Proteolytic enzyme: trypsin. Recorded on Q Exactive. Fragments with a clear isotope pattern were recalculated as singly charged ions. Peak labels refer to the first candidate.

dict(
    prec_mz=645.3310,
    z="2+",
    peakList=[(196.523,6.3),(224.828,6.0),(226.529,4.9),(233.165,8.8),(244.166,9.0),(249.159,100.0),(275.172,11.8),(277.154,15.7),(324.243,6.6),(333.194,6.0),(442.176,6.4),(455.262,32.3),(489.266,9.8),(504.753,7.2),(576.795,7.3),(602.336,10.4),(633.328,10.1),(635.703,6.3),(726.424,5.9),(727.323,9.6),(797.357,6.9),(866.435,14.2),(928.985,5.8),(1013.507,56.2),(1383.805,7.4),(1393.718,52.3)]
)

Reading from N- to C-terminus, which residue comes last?
It is lysine (K).

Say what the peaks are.
244.166: y2; 455.262: y4; 602.336: y5; 866.435: y7; 1013.507: y8; 277.154: b2; 249.159: a2

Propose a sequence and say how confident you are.
YIFTYFPNPK
Match confidence: 99%
Not ruled out: none in contention

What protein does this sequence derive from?
GATOR2 complex protein MIO zinc-ribbon like domain-containing protein (CELE_F39C12.1, O61201), residues 2221 to 2230.

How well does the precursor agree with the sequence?
Computed m/z 645.3319, giving -1.4 ppm error.

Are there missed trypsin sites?
It has none.